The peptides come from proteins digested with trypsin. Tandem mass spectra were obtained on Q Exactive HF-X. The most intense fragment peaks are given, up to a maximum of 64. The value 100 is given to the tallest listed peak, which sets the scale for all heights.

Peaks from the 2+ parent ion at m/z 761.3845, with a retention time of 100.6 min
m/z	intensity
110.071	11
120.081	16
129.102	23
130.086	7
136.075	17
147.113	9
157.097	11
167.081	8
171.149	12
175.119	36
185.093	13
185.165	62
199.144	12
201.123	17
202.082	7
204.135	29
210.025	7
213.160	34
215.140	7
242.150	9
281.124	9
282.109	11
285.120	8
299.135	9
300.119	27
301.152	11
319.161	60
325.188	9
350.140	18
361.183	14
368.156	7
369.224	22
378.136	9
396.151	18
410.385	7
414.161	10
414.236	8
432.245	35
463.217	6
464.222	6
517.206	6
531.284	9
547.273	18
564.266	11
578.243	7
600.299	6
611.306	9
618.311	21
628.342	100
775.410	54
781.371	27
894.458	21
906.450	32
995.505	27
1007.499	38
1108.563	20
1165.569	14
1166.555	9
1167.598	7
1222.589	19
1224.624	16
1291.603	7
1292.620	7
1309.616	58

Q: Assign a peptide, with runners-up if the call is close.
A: {"VLSGGTTMFPGIADR": "fairly high, 90%"}

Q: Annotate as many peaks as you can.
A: 120.081 is immonium F; 175.119 is y1; 185.165 is a2; 201.123 is int. LS; 202.082 is int. SGG; 213.160 is b2; 242.150 is int. GIA; 361.183 is y3; 414.236 is b5; 531.284 is y5; 628.342 is y6; 775.410 is y7; 906.450 is y8; 1007.499 is y9; 1165.569 is y11; 1222.589 is y12; 1291.603 is y13-H2O; 1309.616 is y13

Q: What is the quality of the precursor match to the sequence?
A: A theoretical m/z of 761.3901 puts the error at -7.4 ppm.

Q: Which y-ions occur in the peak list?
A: y1, y3, y5, y6, y7, y8, y9, y11, y12 and y13.